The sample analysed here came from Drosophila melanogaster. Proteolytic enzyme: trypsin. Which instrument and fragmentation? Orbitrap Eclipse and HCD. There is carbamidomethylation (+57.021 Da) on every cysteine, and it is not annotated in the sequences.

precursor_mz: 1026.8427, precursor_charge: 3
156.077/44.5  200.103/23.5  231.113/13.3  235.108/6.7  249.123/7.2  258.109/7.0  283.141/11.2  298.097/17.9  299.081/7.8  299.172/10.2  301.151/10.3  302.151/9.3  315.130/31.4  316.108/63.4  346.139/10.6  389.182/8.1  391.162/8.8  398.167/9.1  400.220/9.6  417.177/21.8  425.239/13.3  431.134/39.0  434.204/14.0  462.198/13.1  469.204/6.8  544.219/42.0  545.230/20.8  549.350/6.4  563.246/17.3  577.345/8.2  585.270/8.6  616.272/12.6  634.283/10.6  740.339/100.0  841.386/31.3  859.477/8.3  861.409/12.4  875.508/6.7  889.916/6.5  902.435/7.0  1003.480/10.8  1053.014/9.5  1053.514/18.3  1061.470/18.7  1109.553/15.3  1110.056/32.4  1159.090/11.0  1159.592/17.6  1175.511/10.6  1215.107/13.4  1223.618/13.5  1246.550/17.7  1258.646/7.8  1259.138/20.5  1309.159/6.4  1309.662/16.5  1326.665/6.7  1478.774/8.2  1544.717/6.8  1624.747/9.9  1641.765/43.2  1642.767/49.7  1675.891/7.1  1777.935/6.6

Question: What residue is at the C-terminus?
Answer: Histidine, symbol H.

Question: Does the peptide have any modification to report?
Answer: No modification to report.

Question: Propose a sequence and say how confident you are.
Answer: GAADFTAQVIVLNHPGQIANGYTPVLDCH
Certainty: 99%

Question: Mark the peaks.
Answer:
mz,ion
156.077,y1
200.103,b3
231.113,internal FT-H2O
249.123,internal FT
258.109,internal AAD
283.141,internal PGQ
298.097,y2-H2O
299.172,internal AQV
301.151,internal TAQ
315.130,b4
316.108,y2
400.220,internal TAQV
425.239,internal PVLD
431.134,y3
434.204,a5
462.198,b5
544.219,y4
545.230,b6-H2O
563.246,b6
585.270,internal PVLDC
616.272,b7-H2O
634.283,b7
740.339,y6
841.386,y7
861.409,b9
889.916,y16 2+
1003.480,y18 2+
1053.014,y19 2+
1053.514,y19 2+ M+1
1061.470,y9
1109.553,y20 2+
1110.056,y20 2+ M+1
1159.090,y21 2+
1159.592,y21 2+ M+1
1175.511,y10
1246.550,y11
1258.646,y23 2+
1259.138,b25-H2O 2+
1309.159,y24 2+
1309.662,y24 2+ M+1
1544.717,y14
1624.747,y15-NH3
1641.765,y15
1642.767,y15 M+1

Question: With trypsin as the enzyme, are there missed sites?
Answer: Count: 0.

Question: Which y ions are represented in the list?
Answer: y1, y2, y3, y4, y6, y7, y9, y10, y11, y14, y15, y16, y18, y19, y20, y21, y23 and y24.

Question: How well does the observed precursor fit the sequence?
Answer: theoretical_mz=1026.8416; error=+1.1 ppm.